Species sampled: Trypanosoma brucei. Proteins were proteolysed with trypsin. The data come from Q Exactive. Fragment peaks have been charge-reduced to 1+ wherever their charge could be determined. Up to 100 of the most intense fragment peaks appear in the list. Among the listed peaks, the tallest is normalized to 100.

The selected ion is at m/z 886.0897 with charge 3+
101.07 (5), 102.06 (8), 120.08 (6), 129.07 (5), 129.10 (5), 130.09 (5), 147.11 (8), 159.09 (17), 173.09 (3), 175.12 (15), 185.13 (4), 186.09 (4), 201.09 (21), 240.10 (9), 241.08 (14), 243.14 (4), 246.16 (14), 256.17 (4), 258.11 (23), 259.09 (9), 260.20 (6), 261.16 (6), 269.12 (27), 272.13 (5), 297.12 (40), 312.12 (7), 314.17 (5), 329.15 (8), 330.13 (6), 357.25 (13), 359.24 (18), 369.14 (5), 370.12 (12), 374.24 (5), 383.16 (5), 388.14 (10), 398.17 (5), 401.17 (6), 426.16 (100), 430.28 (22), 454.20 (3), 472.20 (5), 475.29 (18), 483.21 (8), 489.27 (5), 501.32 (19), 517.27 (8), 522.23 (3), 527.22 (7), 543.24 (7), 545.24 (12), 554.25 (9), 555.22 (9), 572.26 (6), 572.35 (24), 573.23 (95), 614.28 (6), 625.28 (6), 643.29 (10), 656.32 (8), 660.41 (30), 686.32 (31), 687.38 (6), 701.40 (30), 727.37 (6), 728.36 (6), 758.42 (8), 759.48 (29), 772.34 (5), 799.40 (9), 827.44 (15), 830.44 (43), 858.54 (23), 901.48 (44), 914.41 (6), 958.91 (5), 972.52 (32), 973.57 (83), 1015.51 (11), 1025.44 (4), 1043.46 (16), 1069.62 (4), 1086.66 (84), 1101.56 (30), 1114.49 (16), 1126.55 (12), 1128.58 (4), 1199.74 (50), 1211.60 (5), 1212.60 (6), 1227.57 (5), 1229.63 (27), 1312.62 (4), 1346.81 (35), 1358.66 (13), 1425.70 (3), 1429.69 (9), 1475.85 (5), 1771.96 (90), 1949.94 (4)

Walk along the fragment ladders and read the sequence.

Precursor record: m/z 886.0897 | charge 3+ | neutral mass 2655.247 Da.

The y ladder begins at 19.018 (water plus a proton) and is read from the C-terminus:
y1 175.12: +156.10 = R
y2 246.16: +71.04 = A
y3 359.24: +113.08 = L/I
y4 430.28: +71.04 = A
y5 501.32: +71.04 = A
y6 572.35: +71.03 = A
y7 701.40: +129.05 = E
y8 830.44: +129.04 = E
y9 901.48: +71.04 = A
y10 972.52: +71.04 = A
y11 1101.56: +129.04 = E
y12 1229.63: +128.07 = Q
y13 1358.66: +129.03 = E
y14 1429.69: +71.03 = A
How far from the last y ion to MH+? 1226.56 = an open gap

b ladder, read from the N-terminal end, beginning with a proton (1.007):
b2 259.09: +258.08 = a gap consistent with E + E
b3 388.14: +129.05 = E
b5 572.26: +184.12 = a gap, perhaps A + L/I
b6 643.29: +71.03 = A
b7 772.34: +129.05 = E
b 1043.46: +271.12 = a gap, perhaps D + R
b 1114.49: +71.03 = A
b 1227.57: +113.08 = L/I

So far the sequence reads [258.08 Da]E[184.12 Da]AE[271.12 Da]ALAEQEAAEEAAALAR, with masses in place of the unread parts. Leu and Ile weigh the same, so both are written L.

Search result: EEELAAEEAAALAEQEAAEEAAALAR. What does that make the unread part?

258.08 Da is EE, whose residues add up to 258.085.
184.12 Da is LA, whose residues add up to 184.121.
271.12 Da is EAA, whose residues add up to 271.117.
Total: 2655.251 Da calculated, 2655.247 Da from the precursor.

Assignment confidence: high
Labelled peaks: 175.12 = y1 | 246.16 = y2 | 359.24 = y3 | 430.28 = y4 | 501.32 = y5 | 572.35 = y6 | 701.40 = y7 | 830.44 = y8 | 901.48 = y9 | 972.52 = y10 | 1101.56 = y11 | 1229.63 = y12 | 1358.66 = y13 | 1429.69 = y14 | 259.09 = b2 | 388.14 = b3 | 572.26 = b5 | 643.29 = b6 | 772.34 = b7 | 1043.46 = b10 | 1114.49 = b11 | 1227.57 = b12 | 1211.60 = y12-H2O | 1212.60 = y12-NH3 | 1126.55 = y23-NH3^2+ | 241.08 = b2-H2O | 370.12 = b3-H2O | 483.21 = b4-H2O | 554.25 = b5-H2O | 625.28 = b6-H2O | 1025.44 = b10-H2O | 102.06 = a1 | 256.17 = int(LAA) | 272.13 = int(AAE) | 312.12 = int(AEE-H2O) | 314.17 = int(ELA) | 329.15 = int(AEQ) | 330.13 = int(AEE) | 401.17 = int(AAEE) | 101.07 = imm Q